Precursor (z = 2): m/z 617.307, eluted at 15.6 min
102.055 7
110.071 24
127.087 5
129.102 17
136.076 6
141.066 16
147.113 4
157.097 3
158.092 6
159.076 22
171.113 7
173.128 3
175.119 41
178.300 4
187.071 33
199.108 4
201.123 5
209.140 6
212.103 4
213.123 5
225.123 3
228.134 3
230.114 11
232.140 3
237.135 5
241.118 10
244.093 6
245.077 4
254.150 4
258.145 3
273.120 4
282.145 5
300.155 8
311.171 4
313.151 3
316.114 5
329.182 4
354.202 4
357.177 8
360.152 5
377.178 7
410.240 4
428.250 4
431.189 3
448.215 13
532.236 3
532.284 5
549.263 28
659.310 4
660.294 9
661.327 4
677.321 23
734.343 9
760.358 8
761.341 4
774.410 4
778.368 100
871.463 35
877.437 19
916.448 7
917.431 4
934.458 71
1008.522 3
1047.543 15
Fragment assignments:
- 102.055: immonium E
- 129.102: GV-CO internal
- 157.097: GV internal
- 158.092: y1-NH3
- 159.076: a2
- 171.113: LG internal
- 173.128: VT-CO internal
- 175.119: y1
- 187.071: b2
- 201.123: VT internal
- 212.103: TQ-H2O internal
- 230.114: TQ internal
- 258.145: GVT internal
- 273.120: y2-NH3
- 282.145: b3-H2O
- 300.155: b3
- 329.182: a4
- 357.177: b4
- 360.152: y3-NH3
- 377.178: y3
- 431.189: y4-NH3
- 448.215: y4
- 532.236: y5-NH3
- 549.263: y5
- 659.310: y6-H2O
- 660.294: y6-NH3
- 677.321: y6
- 760.358: y7-H2O
- 761.341: y7-NH3
- 778.368: y7
- 877.437: y8
- 916.448: y9-H2O
- 917.431: y9-NH3
- 934.458: y9
- 1047.543: y10
Peptide matches:
* GELGVTQTASDR [99%]
Mods: none
Monoisotopic mass: 1232.5997 Da
Intensity explained: 72%
Bonds covered: 9 of 11
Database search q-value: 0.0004
Source protein: Cubilin (O3P69_001286, A0AAW0URK2)
Location: 2729-2740
Order not fixed by the main ion series: G1-E2, S10-D11
Apparently also in the isolation window: ADEAVENNHPLEVNSGR, 3+, precursor 617.62. Ions: y2 232.140, b3 316.114, y5 532.284, y6 661.327, y7 774.410, y8 871.463, y9 1008.522

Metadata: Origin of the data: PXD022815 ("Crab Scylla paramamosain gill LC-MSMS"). Taxon: Scylla paramamosain. Protease: trypsin. Tandem mass spectra were obtained on Orbitrap Fusion Lumos by means of HCD fragmentation.